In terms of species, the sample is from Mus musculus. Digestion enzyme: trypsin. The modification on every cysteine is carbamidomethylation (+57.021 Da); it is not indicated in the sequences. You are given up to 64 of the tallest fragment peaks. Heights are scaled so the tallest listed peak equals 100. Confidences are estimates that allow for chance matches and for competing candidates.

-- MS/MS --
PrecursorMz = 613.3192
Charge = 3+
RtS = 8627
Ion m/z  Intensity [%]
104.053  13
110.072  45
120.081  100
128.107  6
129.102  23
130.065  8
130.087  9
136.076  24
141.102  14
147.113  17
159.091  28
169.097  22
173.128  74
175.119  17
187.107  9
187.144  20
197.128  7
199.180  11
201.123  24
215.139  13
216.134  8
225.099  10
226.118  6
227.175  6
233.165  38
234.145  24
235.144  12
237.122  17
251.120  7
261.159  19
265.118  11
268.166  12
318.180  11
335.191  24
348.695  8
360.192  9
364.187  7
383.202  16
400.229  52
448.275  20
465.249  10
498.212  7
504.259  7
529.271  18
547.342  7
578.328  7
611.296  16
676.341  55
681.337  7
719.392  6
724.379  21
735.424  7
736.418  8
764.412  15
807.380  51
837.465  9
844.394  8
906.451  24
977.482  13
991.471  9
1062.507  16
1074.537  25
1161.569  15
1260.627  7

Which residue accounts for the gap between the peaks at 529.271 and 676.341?
Peak-to-peak difference 147.070; matches phenylalanine (F), residue mass 147.068.

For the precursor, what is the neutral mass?
In daltons, 1836.936, from (m/z − 1.00728) × 3.

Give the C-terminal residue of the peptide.
Residue: arginine (R).

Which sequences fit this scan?
FLFGIWPAVMFEPQR, 99%

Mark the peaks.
[(175.12, "y1 +R"), (400.23, "y3 +PQ"), (529.27, "y4 +E"), (676.34, "y5 +F"), (807.38, "y6 +M"), (906.45, "y7 +V"), (977.48, "y8 +A"), (1074.54, "y9 +P"), (1260.63, "y10 +W"), (261.16, "b2 +FL"), (465.25, "b4 +FG"), (578.33, "b5 +I"), (764.41, "b6 +W"), (383.20, "y3-17"), (233.17, "a2"), (736.42, "a6"), (141.10, "internal PA-28"), (169.10, "internal PA"), (226.12, "internal PQ"), (268.17, "internal PAV"), (318.18, "internal LFG"), (504.26, "internal FGIW"), (104.05, "M immonium"), (120.08, "F immonium"), (159.09, "W immonium")]

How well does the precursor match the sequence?
Calculated m/z 613.3201 implies an error of -1.5 ppm.